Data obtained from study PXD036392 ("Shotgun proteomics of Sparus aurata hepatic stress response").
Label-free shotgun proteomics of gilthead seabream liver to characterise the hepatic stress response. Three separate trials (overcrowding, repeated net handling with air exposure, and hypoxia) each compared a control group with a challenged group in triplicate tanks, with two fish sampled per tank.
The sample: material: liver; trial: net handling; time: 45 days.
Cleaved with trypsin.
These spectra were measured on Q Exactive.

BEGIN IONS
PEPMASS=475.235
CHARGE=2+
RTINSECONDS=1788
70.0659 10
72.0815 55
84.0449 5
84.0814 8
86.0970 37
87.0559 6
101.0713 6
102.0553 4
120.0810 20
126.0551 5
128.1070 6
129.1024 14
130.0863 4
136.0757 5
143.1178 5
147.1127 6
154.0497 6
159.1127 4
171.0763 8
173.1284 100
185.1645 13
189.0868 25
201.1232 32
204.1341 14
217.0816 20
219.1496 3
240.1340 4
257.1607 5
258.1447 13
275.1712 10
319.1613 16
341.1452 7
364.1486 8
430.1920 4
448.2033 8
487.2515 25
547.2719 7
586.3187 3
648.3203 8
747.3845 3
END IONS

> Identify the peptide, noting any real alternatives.
SEFVPDQK
ID confidence: 99%

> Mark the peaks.
70.0659 imm P, 72.0815 imm V, 84.0449 imm E-18, 84.0814 imm K-17, 101.0713 imm Q, 102.0553 imm E, 120.0810 imm F, 129.1024 y(1)-18, 130.0863 y(1)-17, 147.1127 y(1), 189.0868 a(2), 217.0816 b(2), 257.1607 y(2)-18, 258.1447 y(2)-17, 275.1712 y(2), 341.1452 int(PDQ), 364.1486 b(3), 487.2515 y(4), 586.3187 y(5)
Likely co-fragmented peptide: SIVTVEDGK [z=2] - 201.1232 b(2), 204.1341 y(2), 319.1613 y(3), 448.2033 y(4), 547.2719 y(5), 648.3203 y(6), 747.3845 y(7)